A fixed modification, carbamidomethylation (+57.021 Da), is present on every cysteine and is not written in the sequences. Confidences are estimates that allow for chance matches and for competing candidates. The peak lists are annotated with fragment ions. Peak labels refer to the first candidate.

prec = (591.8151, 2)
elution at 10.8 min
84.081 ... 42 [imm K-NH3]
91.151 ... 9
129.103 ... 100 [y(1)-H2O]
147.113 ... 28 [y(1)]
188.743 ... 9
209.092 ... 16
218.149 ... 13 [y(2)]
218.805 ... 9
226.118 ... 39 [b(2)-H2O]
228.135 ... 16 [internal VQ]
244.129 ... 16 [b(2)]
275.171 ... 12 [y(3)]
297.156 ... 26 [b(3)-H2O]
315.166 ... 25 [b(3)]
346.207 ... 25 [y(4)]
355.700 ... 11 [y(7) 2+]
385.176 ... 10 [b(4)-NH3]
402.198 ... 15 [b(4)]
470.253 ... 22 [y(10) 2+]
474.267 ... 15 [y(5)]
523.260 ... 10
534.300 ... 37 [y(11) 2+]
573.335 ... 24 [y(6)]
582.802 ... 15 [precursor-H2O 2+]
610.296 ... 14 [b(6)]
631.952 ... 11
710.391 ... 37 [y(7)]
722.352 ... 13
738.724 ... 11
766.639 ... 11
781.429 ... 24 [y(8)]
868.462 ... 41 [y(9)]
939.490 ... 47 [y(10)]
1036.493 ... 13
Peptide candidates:
* DKASAHVQAGAK [99%]
Mods: none
Mass error: +0.3 ppm
Share of listed intensity explained: 86%
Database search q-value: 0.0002
From protein: Glyceraldehyde-3-phosphate dehydrogenase (gap, B0MGD3)
Position in protein: 122-133
Observed mass: 1181.616 Da
Stretches of unproven order: none

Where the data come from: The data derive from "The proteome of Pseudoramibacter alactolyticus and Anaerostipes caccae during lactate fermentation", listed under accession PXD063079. Species listed for the study: Anaerostipes caccae and Pseudoramibacter alactolyticus. Recorded for this sample: material: cells; time: mid-exponential phase. Digest: trypsin. Acquisition details: instrument Q Exactive, fragmentation HCD.